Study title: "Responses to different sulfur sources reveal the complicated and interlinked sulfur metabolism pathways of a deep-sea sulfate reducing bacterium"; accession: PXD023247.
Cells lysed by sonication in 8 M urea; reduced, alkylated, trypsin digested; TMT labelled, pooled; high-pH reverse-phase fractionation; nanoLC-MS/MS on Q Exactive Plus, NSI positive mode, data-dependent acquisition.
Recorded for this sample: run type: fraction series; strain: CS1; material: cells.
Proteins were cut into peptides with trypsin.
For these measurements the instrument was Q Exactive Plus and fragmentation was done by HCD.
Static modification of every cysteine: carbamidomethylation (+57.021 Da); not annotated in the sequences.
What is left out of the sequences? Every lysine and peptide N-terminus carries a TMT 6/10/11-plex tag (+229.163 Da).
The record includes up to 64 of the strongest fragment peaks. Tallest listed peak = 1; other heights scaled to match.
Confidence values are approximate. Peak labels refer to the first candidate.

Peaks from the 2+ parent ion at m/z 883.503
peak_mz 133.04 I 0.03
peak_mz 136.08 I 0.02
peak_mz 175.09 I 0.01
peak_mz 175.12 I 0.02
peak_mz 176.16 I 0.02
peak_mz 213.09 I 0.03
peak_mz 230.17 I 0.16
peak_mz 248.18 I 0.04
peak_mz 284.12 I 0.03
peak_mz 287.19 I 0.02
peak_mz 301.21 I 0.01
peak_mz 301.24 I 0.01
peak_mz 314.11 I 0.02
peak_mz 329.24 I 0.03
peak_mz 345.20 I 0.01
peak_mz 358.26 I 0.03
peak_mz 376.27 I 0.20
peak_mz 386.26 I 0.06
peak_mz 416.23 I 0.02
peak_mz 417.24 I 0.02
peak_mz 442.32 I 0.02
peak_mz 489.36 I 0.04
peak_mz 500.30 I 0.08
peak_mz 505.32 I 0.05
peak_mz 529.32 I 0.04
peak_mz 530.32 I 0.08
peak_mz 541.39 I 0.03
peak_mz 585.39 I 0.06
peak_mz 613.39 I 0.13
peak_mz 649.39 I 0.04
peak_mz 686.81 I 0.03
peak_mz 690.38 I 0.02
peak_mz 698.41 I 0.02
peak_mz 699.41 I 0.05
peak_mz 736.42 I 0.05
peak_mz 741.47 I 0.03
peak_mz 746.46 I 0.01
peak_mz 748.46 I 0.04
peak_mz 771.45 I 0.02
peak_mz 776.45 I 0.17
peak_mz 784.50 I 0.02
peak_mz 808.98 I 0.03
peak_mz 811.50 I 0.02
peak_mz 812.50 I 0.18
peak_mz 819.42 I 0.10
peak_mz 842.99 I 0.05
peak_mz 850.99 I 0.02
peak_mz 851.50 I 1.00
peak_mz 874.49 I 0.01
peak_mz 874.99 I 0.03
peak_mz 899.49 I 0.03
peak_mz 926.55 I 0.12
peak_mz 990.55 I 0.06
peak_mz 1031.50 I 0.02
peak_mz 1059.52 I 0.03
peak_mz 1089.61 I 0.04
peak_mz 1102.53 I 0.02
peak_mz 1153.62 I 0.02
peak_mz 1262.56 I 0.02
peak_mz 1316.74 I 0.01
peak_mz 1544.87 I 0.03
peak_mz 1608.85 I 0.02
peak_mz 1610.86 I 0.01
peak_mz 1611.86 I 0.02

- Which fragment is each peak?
  precursor-CH4SO(2+): 851.50
y1: 376.27
b5: 776.45
cleaved tag: 230.17
b4: 613.39
y6-CH4SO: 926.55
b3: 500.30
y6: 990.55
b2: 386.26
a4: 585.39
y2: 505.32
a5: 748.46
y7-CH4SO: 1089.61
a2: 358.26
y7: 1153.62
b1: 287.19
imm(Y): 136.08
y4: 746.46
y9-CH4SO: 1316.74
precursor-H2O(2+): 874.49

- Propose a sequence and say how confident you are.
  GVNIYPM(ox)QIEK
Match probability: 99%

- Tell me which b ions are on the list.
  b1, b2, b3, b4 and b5.